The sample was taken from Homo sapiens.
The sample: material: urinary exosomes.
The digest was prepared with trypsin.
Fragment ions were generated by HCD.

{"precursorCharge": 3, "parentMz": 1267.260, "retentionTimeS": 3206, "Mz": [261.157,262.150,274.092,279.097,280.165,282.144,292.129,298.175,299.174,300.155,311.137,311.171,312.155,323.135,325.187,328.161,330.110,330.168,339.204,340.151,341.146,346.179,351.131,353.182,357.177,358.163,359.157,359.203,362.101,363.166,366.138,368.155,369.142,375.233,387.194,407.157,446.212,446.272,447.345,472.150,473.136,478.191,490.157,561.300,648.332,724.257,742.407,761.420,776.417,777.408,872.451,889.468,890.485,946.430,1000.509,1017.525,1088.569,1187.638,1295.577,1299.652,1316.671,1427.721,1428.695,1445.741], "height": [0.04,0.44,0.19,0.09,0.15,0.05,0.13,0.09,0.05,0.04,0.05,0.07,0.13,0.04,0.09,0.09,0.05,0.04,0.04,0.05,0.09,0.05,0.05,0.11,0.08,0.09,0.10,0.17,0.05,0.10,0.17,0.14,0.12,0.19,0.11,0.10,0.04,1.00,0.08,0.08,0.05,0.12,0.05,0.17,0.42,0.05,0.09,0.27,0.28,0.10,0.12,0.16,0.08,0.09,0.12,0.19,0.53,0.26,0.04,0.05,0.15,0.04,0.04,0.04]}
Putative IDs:
1) AYQDMDIDKVDELMTDITEQQEVAQQISDAISR with an M+1 precursor [medium, 70%]
2) AYQDMDIDKVDELMTDITEQQ(deam)EVAQQISDAISR [very low, 15%]
From protein: Charged multivesicular body protein 4a (CHMP4A, Q9BY43)
Protein positions: 116-148
Measured neutral mass: 3798.758 Da (M+1 peak)
Ion assignments under the best match: 262.150 y2 | 282.144 int. EVA-H2O | 292.129 int. YQ | 300.155 int. EVA | 312.155 int. TDI-H2O | 328.161 int. AQQ | 330.168 int. TDI | 340.151 int. DEL-H2O | 341.146 int. TEQ-H2O | 346.179 int. LMT | 357.177 int. QEV | 358.163 int. DEL | 359.157 int. TEQ | 362.101 int. DMD | 363.166 b3 | 375.233 y3 | 407.157 int. YQD | 446.272 y4 | 478.191 b4 | 490.157 int. QDMD | 561.300 y5 | 648.332 y6 | 724.257 b6 | 761.420 y7 | 872.451 y8-NH3 | 889.468 y8 | 1000.509 y9-NH3 | 1017.525 y9 | 1088.569 y10 | 1187.638 y11 | 1299.652 y12-NH3 | 1316.671 y12 | 1427.721 y13-NH3